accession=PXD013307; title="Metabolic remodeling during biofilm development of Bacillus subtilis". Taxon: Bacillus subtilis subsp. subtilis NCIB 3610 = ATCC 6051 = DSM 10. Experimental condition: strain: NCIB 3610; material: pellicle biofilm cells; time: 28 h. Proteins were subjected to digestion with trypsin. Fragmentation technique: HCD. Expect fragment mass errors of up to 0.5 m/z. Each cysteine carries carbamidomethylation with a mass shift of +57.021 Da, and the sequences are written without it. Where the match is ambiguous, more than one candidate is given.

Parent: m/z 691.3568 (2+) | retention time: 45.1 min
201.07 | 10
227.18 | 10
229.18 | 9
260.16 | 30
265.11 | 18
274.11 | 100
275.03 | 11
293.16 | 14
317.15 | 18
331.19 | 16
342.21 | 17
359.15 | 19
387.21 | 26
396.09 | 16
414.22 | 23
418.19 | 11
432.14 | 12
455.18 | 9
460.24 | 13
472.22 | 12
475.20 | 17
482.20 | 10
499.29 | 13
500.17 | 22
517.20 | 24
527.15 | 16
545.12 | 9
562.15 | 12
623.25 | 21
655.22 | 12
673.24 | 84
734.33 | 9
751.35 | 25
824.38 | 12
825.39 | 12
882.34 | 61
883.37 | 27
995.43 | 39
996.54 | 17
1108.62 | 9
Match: TGDLLMQYEALK, firm
Monoisotopic mass: 1380.6959 Da; Precursor mass error: +2.3 ppm; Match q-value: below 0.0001; From protein: HTH-type transcriptional regulator YtlI (ytlI, O35038); Location: 67-78; Protein's organism: Bacillus subtilis; Neutral mass: 1380.699 Da; Order not fixed by the main ion series: T1-D3, L11-K12
Ions assigned: y2 = 260.16 | y3 = 331.19 | y4 = 460.24 | y5 = 623.25 | y6 = 751.35 | y7 = 882.34 | y8 = 995.43 | y9 = 1108.62 | b3 = 274.11 | b4 = 387.21 | b5 = 500.17 | y6-NH3 = 734.33 | b5-H2O = 482.20 | a4 = 359.15 | a5 = 472.22 | y7+i = 883.37 | y8+i = 996.54